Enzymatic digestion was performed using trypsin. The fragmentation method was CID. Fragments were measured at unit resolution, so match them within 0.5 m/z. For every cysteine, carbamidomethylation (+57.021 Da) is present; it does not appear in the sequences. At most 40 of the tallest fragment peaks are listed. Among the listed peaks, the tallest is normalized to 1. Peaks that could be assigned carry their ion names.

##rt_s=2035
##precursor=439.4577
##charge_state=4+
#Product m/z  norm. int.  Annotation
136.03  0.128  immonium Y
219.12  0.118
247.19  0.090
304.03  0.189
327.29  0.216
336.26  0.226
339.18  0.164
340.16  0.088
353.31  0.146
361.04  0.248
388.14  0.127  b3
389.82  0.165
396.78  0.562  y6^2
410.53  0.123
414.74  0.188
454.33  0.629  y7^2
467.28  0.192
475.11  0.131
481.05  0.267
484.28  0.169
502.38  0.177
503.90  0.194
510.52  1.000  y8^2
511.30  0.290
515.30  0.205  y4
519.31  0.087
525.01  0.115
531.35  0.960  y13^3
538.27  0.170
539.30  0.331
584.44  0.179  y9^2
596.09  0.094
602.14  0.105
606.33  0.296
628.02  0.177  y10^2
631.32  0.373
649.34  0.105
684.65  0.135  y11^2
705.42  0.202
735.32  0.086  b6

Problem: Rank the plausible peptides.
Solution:
1) YSHISM(ox)LDYNPKDR (confidence 99%)

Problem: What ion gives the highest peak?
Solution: The ion at m/z 510.52 is y8^2, corresponding to the last 8 residues (LDYNPKDR), charge 2+.

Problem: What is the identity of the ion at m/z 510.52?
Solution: m/z 510.52 is identified as y8^2, representing the last 8 residues (LDYNPKDR), charge 2+.

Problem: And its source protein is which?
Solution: Noelin (Olfm1, O88998, Mus musculus), residues 446 to 459; number of other genes with the same peptide: 1.

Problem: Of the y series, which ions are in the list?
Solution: y4, y6, y7, y8, y9, y10, y11 and y13.